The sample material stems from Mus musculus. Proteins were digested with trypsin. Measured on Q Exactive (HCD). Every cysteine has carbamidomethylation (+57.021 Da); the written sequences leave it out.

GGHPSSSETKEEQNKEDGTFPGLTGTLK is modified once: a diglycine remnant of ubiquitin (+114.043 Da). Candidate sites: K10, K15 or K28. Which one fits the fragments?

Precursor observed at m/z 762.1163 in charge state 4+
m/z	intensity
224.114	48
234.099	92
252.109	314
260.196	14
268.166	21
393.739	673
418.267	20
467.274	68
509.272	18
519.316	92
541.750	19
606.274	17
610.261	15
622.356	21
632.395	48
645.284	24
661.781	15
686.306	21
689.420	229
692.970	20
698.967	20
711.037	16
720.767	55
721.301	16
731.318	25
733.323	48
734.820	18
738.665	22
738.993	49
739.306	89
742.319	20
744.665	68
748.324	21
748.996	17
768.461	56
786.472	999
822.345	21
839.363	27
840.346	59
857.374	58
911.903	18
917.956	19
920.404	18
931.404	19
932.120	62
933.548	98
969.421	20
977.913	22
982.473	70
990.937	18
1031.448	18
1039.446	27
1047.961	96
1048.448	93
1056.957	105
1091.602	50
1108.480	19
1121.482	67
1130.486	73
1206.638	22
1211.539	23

Localization to K10 is in line with b10(2+) at 541.750, y18(2+) at 982.473 and b11 at 1211.539; localization to K15 is not. With the modification on K10 there is a fit to y8(2+) at 393.739, y7 at 689.420 and y8 at 786.472; with it on K28 there is not. Modified at K10: GGHPSSSETK(gg)EEQNKEDGTFPGLTGTLK.

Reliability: probable, 95%
What each peak is:
* 786.47 = y8
* 393.74 = y8(2+)
* 252.11 = b3
* 689.42 = y7
* 1056.96 = b19(2+)
* 933.55 = y9
* 1047.96 = b19-H2O(2+)
* 1048.45 = b19-NH3(2+)
* 519.32 = y5
* 234.10 = b3-H2O
* 739.31 = b8
* 1130.49 = b20(2+)
* 982.47 = y18(2+)
* 467.27 = y9(2+)
* 1121.48 = b20-H2O(2+)
* 932.12 = y25(3+)
* 840.35 = b9
* 768.46 = y8-H2O
* 1091.60 = y11
* 224.11 = a3
* 632.40 = y6
* 1211.54 = b11
* 977.91 = b17(2+)
* 1206.64 = y12
* 268.17 = internal PGL
* 822.35 = b9-H2O
* 969.42 = b17-NH3(2+)
* 418.27 = y4
* 541.75 = b10(2+)
* 917.96 = y17(2+)
* 920.40 = b16(2+)
* 734.82 = b13(2+)
* 911.90 = b16-NH3(2+)
* 606.27 = b11(2+)
* 721.30 = b8-H2O
* 661.78 = b12-H2O(2+)
* 610.26 = b7
* 260.20 = y2